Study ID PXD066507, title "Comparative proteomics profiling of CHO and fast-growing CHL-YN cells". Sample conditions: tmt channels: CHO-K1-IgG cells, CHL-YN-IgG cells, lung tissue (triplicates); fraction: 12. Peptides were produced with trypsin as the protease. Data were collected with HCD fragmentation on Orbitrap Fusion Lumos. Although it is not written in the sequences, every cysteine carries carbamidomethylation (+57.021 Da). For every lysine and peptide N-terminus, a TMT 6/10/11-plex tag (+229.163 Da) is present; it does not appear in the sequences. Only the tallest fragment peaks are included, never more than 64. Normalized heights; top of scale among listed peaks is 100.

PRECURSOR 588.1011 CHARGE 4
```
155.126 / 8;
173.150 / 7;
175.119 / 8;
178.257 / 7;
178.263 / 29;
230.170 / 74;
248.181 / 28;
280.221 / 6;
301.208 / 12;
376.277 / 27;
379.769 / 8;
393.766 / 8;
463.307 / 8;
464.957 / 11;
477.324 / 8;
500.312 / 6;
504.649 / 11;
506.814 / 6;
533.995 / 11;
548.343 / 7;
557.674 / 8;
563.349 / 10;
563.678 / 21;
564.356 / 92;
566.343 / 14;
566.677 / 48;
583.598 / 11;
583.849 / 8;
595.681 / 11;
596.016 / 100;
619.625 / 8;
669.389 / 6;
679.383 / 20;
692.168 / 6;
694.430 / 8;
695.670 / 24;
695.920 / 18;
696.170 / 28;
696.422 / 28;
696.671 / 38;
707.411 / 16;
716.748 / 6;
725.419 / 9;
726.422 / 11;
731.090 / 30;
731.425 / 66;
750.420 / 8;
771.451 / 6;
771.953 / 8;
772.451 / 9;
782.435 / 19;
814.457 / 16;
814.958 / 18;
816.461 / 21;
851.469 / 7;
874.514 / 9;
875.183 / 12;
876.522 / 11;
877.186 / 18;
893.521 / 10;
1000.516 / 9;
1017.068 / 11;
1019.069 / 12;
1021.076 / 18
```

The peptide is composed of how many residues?
13 residues.

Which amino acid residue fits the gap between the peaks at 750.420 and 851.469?
The spacing comes out at 101.049. That corresponds to threonine (T), residue mass 101.048.

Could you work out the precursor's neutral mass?
From (m/z − 1.00728) × 4 we get 2348.375 Da.

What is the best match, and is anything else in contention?
1) AQKPEKETAN(+0.98)STK | 99%

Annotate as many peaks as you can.
230.170 [tag ion], 301.208 [b1+], 376.277 [y1+], 393.766 [b3++], 477.324 [y2+], 500.312 [b7+++], 506.814 [b5++], 533.995 [b8+++], 557.674 [b9+++], 564.356 [y3+], 583.598 [prec-H2O++++], 583.849 [prec-NH3++++], 596.016 [b10+++], 669.389 [y8++], 679.383 [y4+], 750.420 [y5+], 782.435 [y10++], 814.457 [PEKET internal], 851.469 [y6+], 893.521 [b10++]

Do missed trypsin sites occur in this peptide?
1 found, after K6.